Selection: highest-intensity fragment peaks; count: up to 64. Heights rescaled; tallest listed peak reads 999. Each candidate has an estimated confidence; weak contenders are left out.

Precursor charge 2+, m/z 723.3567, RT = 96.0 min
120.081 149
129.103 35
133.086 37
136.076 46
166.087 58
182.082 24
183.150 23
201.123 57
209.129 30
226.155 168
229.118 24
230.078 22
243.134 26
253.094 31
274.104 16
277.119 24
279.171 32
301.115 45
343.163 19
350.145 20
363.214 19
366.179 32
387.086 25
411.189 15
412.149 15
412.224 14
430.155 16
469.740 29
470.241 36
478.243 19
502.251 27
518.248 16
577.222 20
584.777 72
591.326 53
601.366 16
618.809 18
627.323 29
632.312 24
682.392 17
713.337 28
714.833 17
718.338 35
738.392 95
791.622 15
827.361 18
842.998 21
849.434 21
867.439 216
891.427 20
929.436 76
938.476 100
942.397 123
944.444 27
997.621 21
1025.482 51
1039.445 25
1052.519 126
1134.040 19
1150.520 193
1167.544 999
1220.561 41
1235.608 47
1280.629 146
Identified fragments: {"166.09": "y1", "279.17": "y2", "1220.56": "y10", "226.16": "b2", "363.21": "b3", "478.24": "b4", "591.33": "b5", "738.39": "b6", "867.44": "b7", "938.48": "b8", "469.74": "b8^2", "1052.52": "b9", "1167.54": "b10", "1280.63": "b11", "209.13": "b2-17", "849.43": "b7-18", "518.25": "b9-17^2", "1150.52": "b10-17", "201.12": "internal DI-28", "229.12": "internal DI", "230.08": "internal ND", "253.09": "internal HD", "277.12": "internal FE", "301.12": "internal AND", "343.16": "internal NDL", "350.15": "internal PHD", "366.18": "internal HDI", "430.16": "internal EAND", "120.08": "F immonium"}
First choice: KPHDIFEANDLF (very high)
Elemental formula: C67H96N16O20 | Calculated mass: 1444.6987 Da | Residues whose order the peaks leave open: K1-P2

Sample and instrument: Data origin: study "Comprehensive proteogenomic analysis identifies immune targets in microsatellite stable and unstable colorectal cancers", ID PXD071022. The analysed material came from Homo sapiens. Sample details: material: primary tumor tissue (colon); clinical group: colorectal adenocarcinoma; extract: HLA class I peptides (W6/32 immunoprecipitation). No enzymatic digestion preceded the measurement of these peptides. Recorded on Orbitrap Ascend.